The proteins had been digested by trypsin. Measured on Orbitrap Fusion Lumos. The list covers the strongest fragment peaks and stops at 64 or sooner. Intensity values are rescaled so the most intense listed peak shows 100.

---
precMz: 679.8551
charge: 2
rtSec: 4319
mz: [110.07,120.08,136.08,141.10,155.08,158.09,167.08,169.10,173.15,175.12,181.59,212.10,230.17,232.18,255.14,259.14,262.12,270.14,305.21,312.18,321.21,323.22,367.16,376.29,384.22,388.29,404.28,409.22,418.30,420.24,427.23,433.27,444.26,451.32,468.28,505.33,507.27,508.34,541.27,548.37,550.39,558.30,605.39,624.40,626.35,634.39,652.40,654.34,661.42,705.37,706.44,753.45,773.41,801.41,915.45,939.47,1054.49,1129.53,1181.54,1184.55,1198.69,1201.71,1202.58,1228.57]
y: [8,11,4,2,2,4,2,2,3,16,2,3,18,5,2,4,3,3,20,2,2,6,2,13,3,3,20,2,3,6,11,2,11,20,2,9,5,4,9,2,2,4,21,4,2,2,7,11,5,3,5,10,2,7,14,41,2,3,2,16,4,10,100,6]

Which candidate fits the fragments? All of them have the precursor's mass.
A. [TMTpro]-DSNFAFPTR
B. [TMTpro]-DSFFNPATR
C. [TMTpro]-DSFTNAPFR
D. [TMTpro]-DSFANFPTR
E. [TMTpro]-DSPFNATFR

B, peptide [TMTpro]-DSFFNPATR. Count of matched b and y ions: 4 for A, 10 for B, 6 for C, 6 for D and 4 for E.

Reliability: very high
Peak annotations:
175.12 y1
444.26 y4
558.30 y5
705.37 y6
939.47 y8
420.24 b1
507.27 b2
654.34 b3
801.41 b4
915.45 b5
158.09 y1-NH3
259.14 y2-NH3
427.23 y4-NH3
541.27 y5-NH3
626.35 a3
773.41 a4
270.14 PAT internal
120.08 imm(F)
305.21 cleaved tag
Likely co-fragmented peptide: [TMTpro]-VTFTPGK[TMTpro], 2+, precursor 679.42. Ions: y1 451.32, b2 505.33, y2 508.34, y3 605.39, b3 652.40, y4 706.44, b4 753.45